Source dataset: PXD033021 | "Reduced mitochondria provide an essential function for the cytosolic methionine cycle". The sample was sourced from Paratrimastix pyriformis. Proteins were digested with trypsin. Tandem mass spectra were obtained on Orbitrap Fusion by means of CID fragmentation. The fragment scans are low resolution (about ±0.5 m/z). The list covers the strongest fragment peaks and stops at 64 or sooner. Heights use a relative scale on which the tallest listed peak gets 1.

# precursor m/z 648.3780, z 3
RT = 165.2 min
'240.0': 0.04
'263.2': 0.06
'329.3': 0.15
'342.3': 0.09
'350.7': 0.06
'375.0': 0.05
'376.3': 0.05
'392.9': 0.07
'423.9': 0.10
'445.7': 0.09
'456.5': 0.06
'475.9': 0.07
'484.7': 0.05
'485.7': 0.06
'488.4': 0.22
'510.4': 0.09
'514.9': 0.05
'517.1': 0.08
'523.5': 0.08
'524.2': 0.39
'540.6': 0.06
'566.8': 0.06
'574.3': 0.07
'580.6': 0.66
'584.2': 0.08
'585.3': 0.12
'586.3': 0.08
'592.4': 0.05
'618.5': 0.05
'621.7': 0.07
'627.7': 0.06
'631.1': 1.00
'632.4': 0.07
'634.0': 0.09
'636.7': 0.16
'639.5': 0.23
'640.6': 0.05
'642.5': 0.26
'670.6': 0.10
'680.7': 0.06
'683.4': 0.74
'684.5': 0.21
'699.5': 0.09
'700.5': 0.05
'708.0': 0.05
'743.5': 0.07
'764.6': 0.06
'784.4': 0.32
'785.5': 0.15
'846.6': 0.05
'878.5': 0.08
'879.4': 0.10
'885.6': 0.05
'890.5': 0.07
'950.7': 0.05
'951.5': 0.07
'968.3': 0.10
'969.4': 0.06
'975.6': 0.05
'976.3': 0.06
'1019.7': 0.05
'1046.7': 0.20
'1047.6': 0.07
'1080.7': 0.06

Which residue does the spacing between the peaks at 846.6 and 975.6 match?
The difference is 129.0, which corresponds to glutamate (E), residue mass 129.0.

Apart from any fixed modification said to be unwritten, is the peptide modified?
Yes. Modification list: a TMT 6/10/11-plex tag on the N-terminus.

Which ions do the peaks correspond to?
y6 683.4, y6++ 342.3, y7 784.4, y7++ 392.9, y9 968.3, y9++ 484.7, b3 584.2, b4 699.5, b5 846.6, b5++ 423.9, b6 975.6, b6++ 488.4, b7 1046.7, b7++ 524.2, b8++ 580.6, b9++ 631.1, precursor-H2O+++ 642.5, y6 M+1 684.5, b4 M+1 700.5, y7 M+1 785.5, y9 M+1 969.4, b7 M+1 1047.6

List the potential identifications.
[TMT6plex]-ILQDFEALTPNLLAR
Estimated probability: 99%

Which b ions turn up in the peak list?
b3, b4, b5, b6, b7, b8 and b9.

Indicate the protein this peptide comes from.
RNA cytidine acetyltransferase (PAPYR_794, A0ABQ8UW18), residues 58 to 72.

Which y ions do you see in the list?
y6, y7 and y9.